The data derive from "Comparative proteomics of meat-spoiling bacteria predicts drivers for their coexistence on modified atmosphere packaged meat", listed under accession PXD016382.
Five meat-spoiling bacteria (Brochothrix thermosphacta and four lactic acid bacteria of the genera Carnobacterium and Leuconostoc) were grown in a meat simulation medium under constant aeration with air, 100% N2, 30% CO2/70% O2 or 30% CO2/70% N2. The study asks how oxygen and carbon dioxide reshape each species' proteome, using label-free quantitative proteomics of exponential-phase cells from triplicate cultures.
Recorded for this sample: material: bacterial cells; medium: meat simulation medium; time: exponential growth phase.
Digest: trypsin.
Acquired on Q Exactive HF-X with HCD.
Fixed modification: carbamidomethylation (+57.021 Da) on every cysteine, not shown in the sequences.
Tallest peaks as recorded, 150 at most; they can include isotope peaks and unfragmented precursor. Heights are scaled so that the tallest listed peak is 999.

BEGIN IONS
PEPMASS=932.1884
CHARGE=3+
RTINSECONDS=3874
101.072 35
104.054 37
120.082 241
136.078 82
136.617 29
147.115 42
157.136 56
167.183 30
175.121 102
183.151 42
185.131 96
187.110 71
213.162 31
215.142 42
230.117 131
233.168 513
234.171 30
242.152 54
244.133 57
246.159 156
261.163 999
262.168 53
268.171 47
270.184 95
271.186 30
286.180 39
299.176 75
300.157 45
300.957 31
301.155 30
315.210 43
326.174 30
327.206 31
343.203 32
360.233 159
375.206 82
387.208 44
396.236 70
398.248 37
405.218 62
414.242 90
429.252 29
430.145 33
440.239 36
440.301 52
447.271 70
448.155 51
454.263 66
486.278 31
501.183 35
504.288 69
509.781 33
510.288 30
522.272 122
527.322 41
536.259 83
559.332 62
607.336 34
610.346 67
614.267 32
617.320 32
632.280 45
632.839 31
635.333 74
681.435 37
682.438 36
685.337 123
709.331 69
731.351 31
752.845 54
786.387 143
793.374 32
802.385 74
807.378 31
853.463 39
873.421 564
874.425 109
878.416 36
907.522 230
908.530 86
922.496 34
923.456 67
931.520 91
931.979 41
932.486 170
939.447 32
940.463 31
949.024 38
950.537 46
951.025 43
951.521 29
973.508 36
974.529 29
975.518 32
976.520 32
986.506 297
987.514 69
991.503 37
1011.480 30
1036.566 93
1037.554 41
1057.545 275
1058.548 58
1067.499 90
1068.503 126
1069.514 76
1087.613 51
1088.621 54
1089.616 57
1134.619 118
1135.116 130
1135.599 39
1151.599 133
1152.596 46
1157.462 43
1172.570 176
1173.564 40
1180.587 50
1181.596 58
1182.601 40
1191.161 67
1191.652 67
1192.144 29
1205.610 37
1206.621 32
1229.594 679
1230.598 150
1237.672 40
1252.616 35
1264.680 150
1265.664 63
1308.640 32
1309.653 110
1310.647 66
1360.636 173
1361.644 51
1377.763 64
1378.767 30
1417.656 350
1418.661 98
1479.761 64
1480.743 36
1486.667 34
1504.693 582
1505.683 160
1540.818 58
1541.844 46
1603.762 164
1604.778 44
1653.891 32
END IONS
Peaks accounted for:
mz,ion
101.072,Imm-Q
136.078,Imm-Y
157.136,a2
175.121,y1
185.131,b2
268.171,b3-H2O
286.180,b3
414.242,b4
440.239,y3
454.263,y8^2
509.781,y9-H2O^2
527.322,b5
610.346,y5
632.839,y11^2
907.522,y8
908.530,y8 M+1
949.024,y17^2
1036.566,y9
1134.619,y21^2
1135.116,y21^2 M+1
1151.599,y10
1152.596,y10 M+1
1191.161,y22^2
1191.652,y22^2 M+1
1192.144,y22^2 M+2
1264.680,y11
1377.763,y12
1378.767,y12 M+1
1540.818,y13
First choice: LATQIGSNLSGVLYILDEPSIGLHQR
Est. probability: 99%
Modifications: none
Chemical formula: C124H204N34O39
Calculated mass: 2793.5025 Da
Error: +14.6 ppm
Bonds covered: 14 of 25
Order not fixed by the main ion series: L1-A2, G6-L9, S10-L13, P19-I21, G22-L23, H24-Q25
Likely co-fragmented peptide: FLVSGMGDALSTYFEAR (2+), giving y2 246.159, b2 261.163, b3 360.233, y3 375.206, b5 504.288, y4 522.272, b6 635.333, y5 685.337, y6 786.387, b8 807.378, y7 873.421, b9 878.416, y8 986.506, b10 991.503, y9 1057.545, y10 1172.570, y11 1229.594, y12 1360.636, y13 1417.656, y14 1504.693, y15 1603.762